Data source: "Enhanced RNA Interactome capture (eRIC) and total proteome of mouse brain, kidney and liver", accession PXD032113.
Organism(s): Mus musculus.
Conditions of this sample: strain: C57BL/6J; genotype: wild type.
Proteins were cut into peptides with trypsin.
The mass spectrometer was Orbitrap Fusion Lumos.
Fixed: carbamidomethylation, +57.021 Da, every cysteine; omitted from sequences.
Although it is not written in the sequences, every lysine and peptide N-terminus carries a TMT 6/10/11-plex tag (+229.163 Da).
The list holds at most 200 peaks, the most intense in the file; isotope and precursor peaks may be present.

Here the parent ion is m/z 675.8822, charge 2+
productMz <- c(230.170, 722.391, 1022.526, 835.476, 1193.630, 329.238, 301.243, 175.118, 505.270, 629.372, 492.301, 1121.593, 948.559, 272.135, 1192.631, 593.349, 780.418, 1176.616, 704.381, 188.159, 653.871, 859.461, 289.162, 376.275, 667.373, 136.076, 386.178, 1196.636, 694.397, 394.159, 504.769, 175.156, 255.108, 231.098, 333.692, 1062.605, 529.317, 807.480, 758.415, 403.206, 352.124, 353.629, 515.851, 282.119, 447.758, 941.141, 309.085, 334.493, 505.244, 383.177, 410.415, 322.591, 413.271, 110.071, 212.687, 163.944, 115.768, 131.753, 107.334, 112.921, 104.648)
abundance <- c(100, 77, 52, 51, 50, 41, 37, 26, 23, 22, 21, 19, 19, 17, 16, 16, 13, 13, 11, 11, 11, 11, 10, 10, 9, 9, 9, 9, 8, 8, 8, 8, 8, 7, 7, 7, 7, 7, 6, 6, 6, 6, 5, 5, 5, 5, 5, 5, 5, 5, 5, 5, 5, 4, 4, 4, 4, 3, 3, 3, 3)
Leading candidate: VYTELLNNR
How sure: 99%
Modifications: only the fixed ones | Molecular formula: C57[13C]4H100N15[15N]O18 | Calculated monoisotopic mass: 1349.7506 Da | Mass error: -0.6 ppm | Matched intensity: 66% | Protein match: Small ribosomal subunit protein mS39 (Ptcd3, Q14C51) | Organism: Mus musculus | Peptide ends: one end was not made by the enzyme | Residues the ladder does not order: none
Peak annotations: y1 (175.118), y2 (289.162), y3 (403.206), y5 (629.372), y6 (758.415), y7 (859.461), y8 (1022.526), b1 (329.238), b2 (492.301), b3 (593.349), b4 (722.391), b5 (835.476), b6 (948.559), b7 (1062.605), y2-NH3 (272.135), y3-NH3 (386.178), b4-H2O (704.381), a1 (301.243), a4 (694.397), a5 (807.480), p-NH3²⁺ (667.373), int. TE (231.098), int. YTE (394.159), imm. Y (136.076), cleaved tag (230.170)